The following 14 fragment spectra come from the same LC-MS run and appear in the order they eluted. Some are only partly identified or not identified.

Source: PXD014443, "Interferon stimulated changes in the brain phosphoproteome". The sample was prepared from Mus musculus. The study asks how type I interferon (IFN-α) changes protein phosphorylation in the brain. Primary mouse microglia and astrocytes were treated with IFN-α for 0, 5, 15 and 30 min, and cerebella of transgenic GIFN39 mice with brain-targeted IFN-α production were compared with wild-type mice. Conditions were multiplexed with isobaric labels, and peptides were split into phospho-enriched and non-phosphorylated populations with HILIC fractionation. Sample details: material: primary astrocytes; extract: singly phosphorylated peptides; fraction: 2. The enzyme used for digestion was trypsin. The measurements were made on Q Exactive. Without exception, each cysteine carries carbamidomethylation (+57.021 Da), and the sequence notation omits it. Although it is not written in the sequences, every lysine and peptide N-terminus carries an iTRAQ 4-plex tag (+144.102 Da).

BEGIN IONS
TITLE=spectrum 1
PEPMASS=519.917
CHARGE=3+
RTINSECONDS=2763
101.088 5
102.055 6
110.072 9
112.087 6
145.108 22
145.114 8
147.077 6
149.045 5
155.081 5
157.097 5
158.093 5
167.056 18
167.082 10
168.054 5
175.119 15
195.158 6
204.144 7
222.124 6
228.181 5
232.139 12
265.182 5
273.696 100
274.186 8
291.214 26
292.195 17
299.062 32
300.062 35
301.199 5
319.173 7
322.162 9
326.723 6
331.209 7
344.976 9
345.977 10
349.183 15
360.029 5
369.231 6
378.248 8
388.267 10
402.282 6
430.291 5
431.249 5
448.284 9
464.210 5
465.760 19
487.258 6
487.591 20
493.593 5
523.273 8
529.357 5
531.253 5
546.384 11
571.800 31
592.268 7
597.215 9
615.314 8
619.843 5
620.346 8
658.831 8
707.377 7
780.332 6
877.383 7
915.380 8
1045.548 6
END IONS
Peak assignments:
- 175.119: y_1 +R
- 349.183: y_3 +SS
- 464.210: y_4 +D
- 592.268: y_5 +Q
- 780.332: y_7 +GM
- 877.383: y_8 +P
- 158.093: y_1-NH3
- 292.195: b_3-H3PO4^2
- 369.231: b_5-H3PO4^2
- 487.258: parent-H3PO4^3
- 112.087: Imm-R-NH3
- 145.108: tag ion
ID: KPS(ph)PGMQDSSR
Match confidence: fairly confident, 90%
Other contenders: none close

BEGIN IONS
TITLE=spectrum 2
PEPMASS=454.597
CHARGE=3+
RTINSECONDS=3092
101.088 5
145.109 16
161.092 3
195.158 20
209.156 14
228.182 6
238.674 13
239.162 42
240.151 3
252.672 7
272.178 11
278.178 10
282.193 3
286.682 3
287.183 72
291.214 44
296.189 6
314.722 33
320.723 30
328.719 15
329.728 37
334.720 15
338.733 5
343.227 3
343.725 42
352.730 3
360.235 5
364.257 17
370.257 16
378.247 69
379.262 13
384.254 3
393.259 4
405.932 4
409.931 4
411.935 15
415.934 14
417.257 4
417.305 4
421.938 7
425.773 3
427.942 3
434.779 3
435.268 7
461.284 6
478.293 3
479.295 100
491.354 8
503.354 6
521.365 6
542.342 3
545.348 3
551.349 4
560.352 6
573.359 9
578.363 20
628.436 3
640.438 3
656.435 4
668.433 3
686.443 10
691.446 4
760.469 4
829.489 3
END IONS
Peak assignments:
- 291.214: y_1 +K
- 378.247: y_2 +S
- 479.295: y_3 +T
- 240.151: y_3^2
- 578.363: y_4 +V
- 691.446: y_5 +L
- 417.305: b_1 +K
- 209.156: b_1^2
- 252.672: b_2^2 +S
- 360.235: y_2-H2O
- 461.284: y_3-H2O
- 560.352: y_4-H2O
- 760.469: y_6-H3PO4
- 573.359: b_3-H3PO4
- 287.183: b_3-H3PO4^2
- 686.443: b_4-H3PO4
- 343.725: b_4-H3PO4^2
- 393.259: b_5-H3PO4^2
- 421.938: parent-H3PO4^3
- 145.109: tag ion
ID: KSS(ph)LVTSK
Match confidence: fairly confident, 95%
Other contenders: none close

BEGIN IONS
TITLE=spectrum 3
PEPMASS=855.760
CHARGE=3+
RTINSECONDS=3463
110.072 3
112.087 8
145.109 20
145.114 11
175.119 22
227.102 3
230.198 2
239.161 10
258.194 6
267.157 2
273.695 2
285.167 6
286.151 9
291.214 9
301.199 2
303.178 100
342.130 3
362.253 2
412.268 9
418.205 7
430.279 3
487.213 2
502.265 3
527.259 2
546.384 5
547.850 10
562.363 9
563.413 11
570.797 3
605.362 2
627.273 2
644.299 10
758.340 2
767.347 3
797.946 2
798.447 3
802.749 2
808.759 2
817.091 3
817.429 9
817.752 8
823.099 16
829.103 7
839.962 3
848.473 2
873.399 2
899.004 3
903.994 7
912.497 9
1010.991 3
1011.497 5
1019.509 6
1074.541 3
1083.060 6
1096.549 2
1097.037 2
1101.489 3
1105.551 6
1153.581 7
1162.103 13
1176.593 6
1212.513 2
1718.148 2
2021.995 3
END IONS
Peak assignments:
- 175.119: y_1 +R
- 303.178: y_2 +Q
- 418.205: y_3 +D
- 644.299: y_5 +PE
- 873.399: y_7 +TQ
- 1101.489: y_10 +GGN
- 258.194: b_1 +L
- 430.279: b_3 +AT
- 1074.541: b_17^2
- 285.167: y_2-H2O
- 286.151: y_2-NH3
- 627.273: y_5-NH3
- 1212.513: y_11-H2O
- 1019.509: y_17-H3PO4^2
- 1105.551: y_19-H3PO4^2
- 412.268: b_3-H2O
- 562.363: b_8-H3PO4^2
- 797.946: b_13-H3PO4^2
- 848.473: b_14-H3PO4^2
- 912.497: b_15-H3PO4^2
- 1083.060: b_18-H3PO4^2
- 230.198: a_1
- 823.099: parent-H3PO4^3
- 227.102: internal-PE
- 342.130: internal-PED
- 112.087: Imm-R-NH3
- 145.109: tag ion
- 798.447: b_13-H3PO4^2+i
ID: LATPVRKS(ph)NEGGNTQPEDQR
Match confidence: fairly confident, 95%
Other contenders: none close

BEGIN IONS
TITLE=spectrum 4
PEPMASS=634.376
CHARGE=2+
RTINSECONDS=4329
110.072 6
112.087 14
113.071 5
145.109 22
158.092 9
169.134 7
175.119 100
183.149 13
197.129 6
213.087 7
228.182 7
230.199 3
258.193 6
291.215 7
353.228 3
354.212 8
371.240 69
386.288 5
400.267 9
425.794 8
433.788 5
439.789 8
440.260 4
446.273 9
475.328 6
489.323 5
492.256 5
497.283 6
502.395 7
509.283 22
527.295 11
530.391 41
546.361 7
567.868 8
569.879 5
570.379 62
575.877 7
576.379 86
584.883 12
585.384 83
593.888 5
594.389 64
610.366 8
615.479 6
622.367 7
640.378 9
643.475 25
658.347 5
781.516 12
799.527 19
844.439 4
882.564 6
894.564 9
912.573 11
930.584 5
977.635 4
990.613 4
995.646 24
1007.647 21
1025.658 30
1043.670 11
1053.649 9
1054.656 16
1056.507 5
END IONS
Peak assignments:
- 175.119: y_1 +R
- 371.240: y_3 +PV
- 258.193: b_1 +L
- 530.391: b_2 +K
- 643.475: b_3 +I
- 158.092: y_1-NH3
- 353.228: y_3-H2O
- 354.212: y_3-NH3
- 440.260: y_4-H3PO4
- 527.295: y_5-H3PO4
- 640.378: y_6-H3PO4
- 912.573: y_7-H3PO4
- 799.527: b_5-H3PO4
- 400.267: b_5-H3PO4^2
- 995.646: b_7-H3PO4
- 230.199: a_1
- 502.395: a_2
- 615.479: a_3
- 585.384: parent-H3PO4^2
- 169.134: internal-PV-CO
- 197.129: internal-PV
- 386.288: internal-KI
- 112.087: Imm-R-NH3
- 145.109: tag ion
ID: LKISS(ph)PVR
Match confidence: confident, 99%
Other contenders: none close

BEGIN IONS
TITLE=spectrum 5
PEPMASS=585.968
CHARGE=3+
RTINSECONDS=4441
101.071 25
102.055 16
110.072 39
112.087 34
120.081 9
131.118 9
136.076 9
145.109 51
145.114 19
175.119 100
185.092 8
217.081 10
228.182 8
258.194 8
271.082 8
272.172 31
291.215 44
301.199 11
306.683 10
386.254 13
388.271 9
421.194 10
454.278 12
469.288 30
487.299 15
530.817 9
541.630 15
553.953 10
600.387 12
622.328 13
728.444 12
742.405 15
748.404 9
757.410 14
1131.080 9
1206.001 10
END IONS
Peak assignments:
- 175.119: y_1 +R
- 258.194: b_1 +L
- 386.254: b_2 +Q
- 487.299: b_3 +T
- 600.387: b_4 +L
- 728.444: b_5 +Q
- 469.288: b_3-H2O
- 742.405: b_12-H3PO4^2
- 101.071: Imm-Q
- 102.055: Imm-E
- 112.087: Imm-R-NH3
- 145.109: tag ion
ID: LQTLQSENSS(ph)LRR
Match confidence: tentative, 40%
Other contenders: LQTLQSENS(ph)SLRR (doubtful, 35%); LQTLQS(ph)ENSSLRR (doubtful, 20%)
Too few site-determining ions to place the modification firmly.

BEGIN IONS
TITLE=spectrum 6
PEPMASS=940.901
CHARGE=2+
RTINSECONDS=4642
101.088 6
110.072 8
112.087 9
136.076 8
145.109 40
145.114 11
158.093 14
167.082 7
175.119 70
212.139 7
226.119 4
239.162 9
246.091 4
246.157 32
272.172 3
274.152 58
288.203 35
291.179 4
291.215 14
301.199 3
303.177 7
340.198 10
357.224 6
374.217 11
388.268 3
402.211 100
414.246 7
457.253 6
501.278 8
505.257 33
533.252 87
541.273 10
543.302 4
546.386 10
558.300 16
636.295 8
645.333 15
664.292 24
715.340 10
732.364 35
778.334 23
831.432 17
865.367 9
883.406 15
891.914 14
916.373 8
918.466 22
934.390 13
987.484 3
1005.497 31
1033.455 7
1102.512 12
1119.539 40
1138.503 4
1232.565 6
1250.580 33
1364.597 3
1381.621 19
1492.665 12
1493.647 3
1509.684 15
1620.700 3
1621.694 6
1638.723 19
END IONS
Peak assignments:
- 175.119: y_1 +R
- 288.203: y_2 +L
- 274.152: b_1 +E
- 402.211: b_2 +Q
- 533.252: b_3 +M
- 664.292: b_4 +M
- 778.334: b_5 +N
- 865.367: b_6 +S
- 1138.503: b_9 +SVS
- 158.093: y_1-NH3
- 357.224: y_3-H3PO4
- 414.246: y_4-H3PO4
- 501.278: y_5-H3PO4
- 558.300: y_6-H3PO4
- 645.333: y_7-H3PO4
- 732.364: y_8-H3PO4
- 831.432: y_9-H3PO4
- 918.466: y_10-H3PO4
- 1005.497: y_11-H3PO4
- 1119.539: y_12-H3PO4
- 1250.580: y_13-H3PO4
- 1381.621: y_14-H3PO4
- 1509.684: y_15-H3PO4
- 934.390: b_7-H2O
- 1033.455: b_8-H2O
- 246.157: a_1
- 374.217: a_2
- 505.257: a_3
- 636.295: a_4
- 891.914: parent-H3PO4^2
- 246.091: internal-MN
- 112.087: Imm-R-NH3
- 145.109: tag ion
ID: EQMMNSSVSSGSGS(ph)LR
Match confidence: confident, 98%
Other contenders: none close

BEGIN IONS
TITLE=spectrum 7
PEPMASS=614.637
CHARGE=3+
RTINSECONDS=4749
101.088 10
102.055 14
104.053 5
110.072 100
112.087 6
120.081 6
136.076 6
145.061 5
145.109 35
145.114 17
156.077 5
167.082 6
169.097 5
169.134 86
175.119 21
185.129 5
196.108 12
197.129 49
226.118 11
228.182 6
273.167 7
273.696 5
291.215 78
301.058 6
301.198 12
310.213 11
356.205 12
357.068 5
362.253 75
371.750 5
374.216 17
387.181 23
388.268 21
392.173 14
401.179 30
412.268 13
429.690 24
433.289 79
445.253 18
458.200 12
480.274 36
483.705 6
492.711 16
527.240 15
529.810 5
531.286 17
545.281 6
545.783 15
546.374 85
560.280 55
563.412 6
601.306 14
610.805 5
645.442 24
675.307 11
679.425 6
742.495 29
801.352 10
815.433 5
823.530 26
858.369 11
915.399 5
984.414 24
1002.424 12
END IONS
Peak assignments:
- 291.215: y_1 +K
- 362.253: y_2 +A
- 433.289: y_3 +A
- 546.374: y_4 +L
- 645.442: y_5 +V
- 742.495: y_6 +P
- 371.750: y_6^2
- 273.167: b_2 +GA
- 374.216: b_3 +T
- 445.253: b_4 +A
- 560.280: b_5 +D
- 675.307: b_6 +D
- 356.205: b_3-H2O
- 801.352: b_8-H3PO4
- 858.369: b_9-H3PO4
- 915.399: b_10-H3PO4
- 1002.424: b_11-H3PO4
- 145.061: internal-GS
- 169.134: internal-PV-CO
- 185.129: internal-LA
- 197.129: internal-PV
- 310.213: internal-PVL
- 145.109: tag ion
ID: GATADDS(ph)GGGSPVLAAK
Match confidence: confident, 99%
Other contenders: none close

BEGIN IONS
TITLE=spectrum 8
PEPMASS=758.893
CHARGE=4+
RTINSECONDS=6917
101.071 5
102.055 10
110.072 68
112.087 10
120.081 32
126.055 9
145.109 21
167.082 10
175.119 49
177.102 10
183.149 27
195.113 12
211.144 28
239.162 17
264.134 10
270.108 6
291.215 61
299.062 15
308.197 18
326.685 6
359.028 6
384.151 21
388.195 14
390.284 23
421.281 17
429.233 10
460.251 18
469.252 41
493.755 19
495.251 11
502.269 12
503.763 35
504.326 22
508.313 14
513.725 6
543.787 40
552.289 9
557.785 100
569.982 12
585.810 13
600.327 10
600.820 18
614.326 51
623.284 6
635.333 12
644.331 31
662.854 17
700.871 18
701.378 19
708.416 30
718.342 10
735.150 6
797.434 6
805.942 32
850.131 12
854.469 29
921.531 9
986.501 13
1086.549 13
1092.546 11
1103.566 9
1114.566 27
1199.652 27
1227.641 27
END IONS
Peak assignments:
- 175.119: y_1 +R
- 326.685: y_5^2
- 469.252: y_8^2 +PST
- 388.195: b_2 +QD
- 429.233: b_6^2
- 986.501: b_7 +E
- 493.755: b_7^2
- 1114.566: b_8 +Q
- 557.785: b_8^2
- 1227.641: b_9 +L
- 614.326: b_9^2
- 662.854: b_10^2 +P
- 635.333: y_5-NH3
- 460.251: y_8-H2O^2
- 503.763: y_9-H3PO4^2
- 1103.566: y_10-H3PO4
- 552.289: y_10-H3PO4^2
- 600.820: y_11-H3PO4^2
- 644.331: y_12-H3PO4^2
- 700.871: y_13-H3PO4^2
- 805.942: y_15-H3PO4^2
- 854.469: y_16-H3PO4^2
- 1199.652: a_9
- 183.149: internal-LP-CO
- 195.113: internal-PP
- 211.144: internal-LP
- 308.197: internal-LPP
- 421.281: internal-LPPL
- 508.313: internal-PPLLS
- 101.071: Imm-Q
- 102.055: Imm-E
- 110.072: Imm-H
- 112.087: Imm-R-NH3
- 145.109: tag ion
- 701.378: y_13-H3PO4^2+i
ID: QDLRAEEQLPPLLSPPS(ph)PSTPHSRR
Match confidence: fairly confident, 90%
Other contenders: QDLRAEEQLPPLLSPPSPST(ph)PHSRR (doubtful, 5%)
Too few site-determining ions to place the modification firmly.

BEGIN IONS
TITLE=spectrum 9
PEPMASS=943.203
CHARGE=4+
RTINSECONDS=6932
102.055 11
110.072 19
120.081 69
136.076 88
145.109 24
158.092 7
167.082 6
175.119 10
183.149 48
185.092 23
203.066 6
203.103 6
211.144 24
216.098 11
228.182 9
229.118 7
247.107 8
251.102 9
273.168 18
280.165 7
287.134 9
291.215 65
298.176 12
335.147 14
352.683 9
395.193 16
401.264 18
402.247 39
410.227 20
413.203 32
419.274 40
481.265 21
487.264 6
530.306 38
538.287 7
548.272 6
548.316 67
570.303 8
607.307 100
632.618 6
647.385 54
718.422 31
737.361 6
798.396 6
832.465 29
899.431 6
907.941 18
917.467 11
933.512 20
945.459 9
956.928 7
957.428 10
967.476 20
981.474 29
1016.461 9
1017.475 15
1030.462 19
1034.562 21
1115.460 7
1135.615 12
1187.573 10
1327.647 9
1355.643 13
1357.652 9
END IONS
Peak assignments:
- 291.215: y_1 +K
- 419.274: y_2 +Q
- 548.316: y_3 +E
- 647.385: y_4 +V
- 718.422: y_5 +A
- 832.465: y_6 +N
- 933.512: y_7 +T
- 1034.562: y_8 +T
- 1135.615: y_9 +T
- 273.168: b_1 +Q
- 410.227: b_2 +H
- 481.265: b_3 +A
- 538.287: b_4 +G
- 1115.460: b_9
- 956.928: b_17^2
- 1030.462: b_18^2 +F
- 401.264: y_2-H2O
- 402.247: y_2-NH3
- 530.306: y_3-H2O
- 607.307: b_5-H3PO4
- 352.683: b_6-H3PO4^2
- 907.941: b_17-H3PO4^2
- 981.474: b_18-H3PO4^2
- 1187.573: b_22-H3PO4^2
- 183.149: internal-PI-CO
- 185.092: internal-TT-H2O
- 203.066: internal-SD
- 203.103: internal-TT
- 211.144: internal-PI
- 216.098: internal-TN
- 229.118: internal-VE
- 280.165: internal-PIS-H2O
- 287.134: internal-TNA
- 298.176: internal-PIS
- 413.203: internal-PISD
- 102.055: Imm-E
- 110.072: Imm-H
- 120.081: Imm-F
- 136.076: Imm-Y
- 145.109: tag ion
- 957.428: b_17^2+i
ID: QHAGS(ph)PPTDMRPAPTSGFPISDYTTTNAVEQK
Match confidence: confident, 99%
Other contenders: none close

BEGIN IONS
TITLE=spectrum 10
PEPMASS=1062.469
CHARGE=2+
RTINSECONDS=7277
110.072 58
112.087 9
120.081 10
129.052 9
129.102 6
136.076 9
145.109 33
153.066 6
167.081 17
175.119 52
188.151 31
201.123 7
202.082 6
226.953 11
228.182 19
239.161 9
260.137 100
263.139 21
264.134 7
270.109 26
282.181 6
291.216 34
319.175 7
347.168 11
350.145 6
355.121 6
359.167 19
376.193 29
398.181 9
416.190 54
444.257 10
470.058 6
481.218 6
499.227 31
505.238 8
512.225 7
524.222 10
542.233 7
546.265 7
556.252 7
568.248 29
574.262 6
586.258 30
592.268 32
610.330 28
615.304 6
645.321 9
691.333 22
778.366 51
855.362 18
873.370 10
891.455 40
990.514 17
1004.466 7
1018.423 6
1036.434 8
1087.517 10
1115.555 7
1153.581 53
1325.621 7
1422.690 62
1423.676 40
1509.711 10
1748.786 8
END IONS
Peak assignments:
- 175.119: y_1 +R
- 376.193: y_3 +NS
- 505.238: y_4 +E
- 592.268: y_5 +S
- 691.333: y_6 +V
- 778.366: y_7 +S
- 891.455: y_8 +L
- 990.514: y_9 +V
- 1153.581: y_10 +Y
- 1325.621: y_12 +GD
- 1422.690: y_13 +P
- 1509.711: y_14 +S
- 260.137: b_1 +D
- 347.168: b_2 +S
- 359.167: y_3-NH3
- 574.262: y_5-H2O
- 416.190: b_3-H3PO4
- 873.370: b_8-H3PO4
- 1036.434: b_9-H3PO4
- 319.175: a_2
- 201.123: internal-LS
- 202.082: internal-NS
- 263.139: internal-YV
- 270.109: internal-PGD
- 645.321: internal-PGDYVL
- 112.087: Imm-R-NH3
- 136.076: Imm-Y
- 145.109: tag ion
ID: DSS(ph)TSPGDYVLSVSENSR
Match confidence: tentative, 60%
Other contenders: DSST(ph)SPGDYVLSVSENSR (doubtful, 25%); DSSTS(ph)PGDYVLSVSENSR (doubtful, 10%)
Too few site-determining ions to place the modification firmly.

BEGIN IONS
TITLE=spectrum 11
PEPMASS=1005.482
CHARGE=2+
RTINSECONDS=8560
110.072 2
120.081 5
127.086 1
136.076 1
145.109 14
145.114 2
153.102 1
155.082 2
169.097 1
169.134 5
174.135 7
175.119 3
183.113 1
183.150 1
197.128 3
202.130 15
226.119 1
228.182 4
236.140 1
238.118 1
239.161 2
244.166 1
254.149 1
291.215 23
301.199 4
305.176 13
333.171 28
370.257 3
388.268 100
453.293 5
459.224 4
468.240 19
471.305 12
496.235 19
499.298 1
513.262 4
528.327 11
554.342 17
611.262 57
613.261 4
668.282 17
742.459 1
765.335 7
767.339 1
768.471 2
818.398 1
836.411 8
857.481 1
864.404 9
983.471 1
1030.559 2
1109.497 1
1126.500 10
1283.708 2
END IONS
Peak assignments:
- 291.215: y_1 +K
- 388.268: y_2 +P
- 202.130: b_1 +G
- 333.171: b_2 +M
- 496.235: b_3 +Y
- 611.262: b_4 +D
- 668.282: b_5 +G
- 765.335: b_6 +P
- 864.404: b_7 +V
- 1126.500: b_9 +FD
- 370.257: y_2-H2O
- 471.305: y_3-H3PO4
- 174.135: a_1
- 305.176: a_2
- 468.240: a_3
- 836.411: a_7
- 127.086: internal-GP-CO
- 155.082: internal-GP
- 169.134: internal-PV-CO
- 197.128: internal-PV
- 254.149: internal-GPV
- 459.224: internal-PVFD
- 120.081: Imm-F
- 136.076: Imm-Y
- 145.109: tag ion
ID: GMYDGPVFDLTTT(ph)PK
Match confidence: fairly confident, 95%
Other contenders: none close

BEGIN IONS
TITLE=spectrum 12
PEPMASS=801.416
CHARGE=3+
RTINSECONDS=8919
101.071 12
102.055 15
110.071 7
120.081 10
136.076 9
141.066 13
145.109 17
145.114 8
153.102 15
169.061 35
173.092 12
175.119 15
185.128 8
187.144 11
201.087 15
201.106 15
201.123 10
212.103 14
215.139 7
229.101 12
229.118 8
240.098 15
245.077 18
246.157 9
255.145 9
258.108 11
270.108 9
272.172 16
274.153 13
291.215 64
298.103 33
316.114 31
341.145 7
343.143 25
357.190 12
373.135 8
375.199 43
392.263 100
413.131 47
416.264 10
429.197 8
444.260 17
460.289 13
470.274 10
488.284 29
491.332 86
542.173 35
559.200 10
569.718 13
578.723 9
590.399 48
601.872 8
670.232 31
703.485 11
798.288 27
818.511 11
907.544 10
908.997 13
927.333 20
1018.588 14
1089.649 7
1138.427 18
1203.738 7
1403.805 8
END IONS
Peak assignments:
- 175.119: y_1 +R
- 272.172: y_2 +P
- 907.544: y_6
- 274.153: b_1 +E
- 375.199: b_2 +T
- 488.284: b_3 +I
- 255.145: y_2-NH3
- 1089.649: y_8-H3PO4
- 601.872: y_9-H3PO4^2
- 1403.805: y_11-H3PO4
- 908.997: y_15-H3PO4^2
- 357.190: b_2-H2O
- 470.274: b_3-H2O
- 246.157: a_1
- 460.289: a_3
- 102.055: Imm-E
- 136.076: Imm-Y
- 145.109: tag ion
ID: ETIPMNASNLS(ph)LSKYIPR
Match confidence: fairly confident, 85%
Other contenders: ETIPMNASNLSLS(ph)KYIPR (doubtful, 10%)
Too few site-determining ions to place the modification firmly.

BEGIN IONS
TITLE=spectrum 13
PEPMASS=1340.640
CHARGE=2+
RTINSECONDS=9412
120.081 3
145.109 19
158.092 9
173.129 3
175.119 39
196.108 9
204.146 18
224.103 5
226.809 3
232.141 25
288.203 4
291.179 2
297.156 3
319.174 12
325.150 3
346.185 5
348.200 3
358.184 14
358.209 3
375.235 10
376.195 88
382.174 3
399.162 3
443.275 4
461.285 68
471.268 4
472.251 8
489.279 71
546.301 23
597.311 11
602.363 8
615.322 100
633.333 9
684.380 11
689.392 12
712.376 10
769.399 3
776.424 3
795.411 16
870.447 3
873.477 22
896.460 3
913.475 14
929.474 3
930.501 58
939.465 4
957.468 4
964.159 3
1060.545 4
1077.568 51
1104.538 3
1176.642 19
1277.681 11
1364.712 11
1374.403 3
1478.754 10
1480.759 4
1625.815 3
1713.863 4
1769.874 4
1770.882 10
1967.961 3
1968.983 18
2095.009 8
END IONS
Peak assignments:
- 175.119: y_1 +R
- 288.203: y_2 +L
- 375.235: y_3 +S
- 602.363: y_5 +LN
- 689.392: y_6 +S
- 776.424: y_7 +S
- 873.477: y_8 +P
- 930.501: y_9 +G
- 1077.568: y_10 +F
- 1176.642: y_11 +V
- 1277.681: y_12 +T
- 1364.712: y_13 +S
- 1478.754: y_14 +N
- 1625.815: y_15 +F
- 1769.874: y_17 +GS
- 1967.961: y_19 +PT
- 232.141: b_1 +S
- 319.174: b_2 +S
- 376.195: b_3 +G
- 489.279: b_4 +L
- 546.301: b_5 +G
- 158.092: y_1-NH3
- 358.209: y_3-NH3
- 472.251: y_4-NH3
- 913.475: y_9-NH3
- 1060.545: y_10-NH3
- 358.184: b_3-H2O
- 471.268: b_4-H2O
- 615.322: b_6-H3PO4
- 712.376: b_7-H3PO4
- 870.447: b_9-H3PO4
- 957.468: b_10-H3PO4
- 1104.538: b_11-H3PO4
- 204.146: a_1
- 291.179: a_2
- 348.200: a_3
- 461.285: a_4
- 120.081: Imm-F
- 145.109: tag ion
ID: SSGLGS(ph)PTGSFNSTVFGPSSLNSLR
Match confidence: tentative, 50%
Other contenders: SSGLGSPT(ph)GSFNSTVFGPSSLNSLR (tentative, 45%)
Too few site-determining ions to place the modification firmly.

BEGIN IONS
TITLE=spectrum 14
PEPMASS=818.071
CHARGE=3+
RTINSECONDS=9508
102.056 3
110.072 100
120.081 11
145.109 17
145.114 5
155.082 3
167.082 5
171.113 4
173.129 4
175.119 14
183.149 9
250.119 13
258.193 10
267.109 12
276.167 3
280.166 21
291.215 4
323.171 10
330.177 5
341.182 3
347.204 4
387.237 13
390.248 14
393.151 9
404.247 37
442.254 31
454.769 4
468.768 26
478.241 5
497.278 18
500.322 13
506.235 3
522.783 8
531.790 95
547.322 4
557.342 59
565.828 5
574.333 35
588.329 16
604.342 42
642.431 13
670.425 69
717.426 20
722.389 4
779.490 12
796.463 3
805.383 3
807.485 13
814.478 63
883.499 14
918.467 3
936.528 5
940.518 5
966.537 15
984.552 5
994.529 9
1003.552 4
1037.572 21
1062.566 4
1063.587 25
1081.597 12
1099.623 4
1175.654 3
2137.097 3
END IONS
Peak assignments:
- 175.119: y_1 +R
- 276.167: y_2 +T
- 347.204: y_3 +A
- 547.322: y_5 +SI
- 604.342: y_6 +G
- 717.426: y_7 +L
- 814.478: y_8 +P
- 258.193: b_1 +L
- 387.237: b_2 +E
- 500.322: b_3 +L
- 557.342: b_4 +G
- 670.425: b_5 +L
- 807.485: b_6 +H
- 404.247: b_6^2
- 936.528: b_7 +E
- 468.768: b_7^2
- 497.278: b_8^2 +G
- 330.177: y_3-NH3
- 796.463: y_8-H2O
- 883.499: y_9-H3PO4
- 442.254: y_9-H3PO4^2
- 984.552: y_10-H3PO4
- 1081.597: y_11-H3PO4
- 1062.566: b_9-H3PO4
- 531.790: b_9-H3PO4^2
- 1175.654: b_10-H3PO4
- 588.329: b_10-H3PO4^2
- 642.431: a_5
- 779.490: a_6
- 171.113: internal-LG
- 267.109: internal-HE
- 102.056: Imm-E
- 110.072: Imm-H
- 145.109: tag ion
ID: LELGLHEGS(ph)LPTS(ph)PLGSIATR
Match confidence: confident, 99%
Other contenders: none close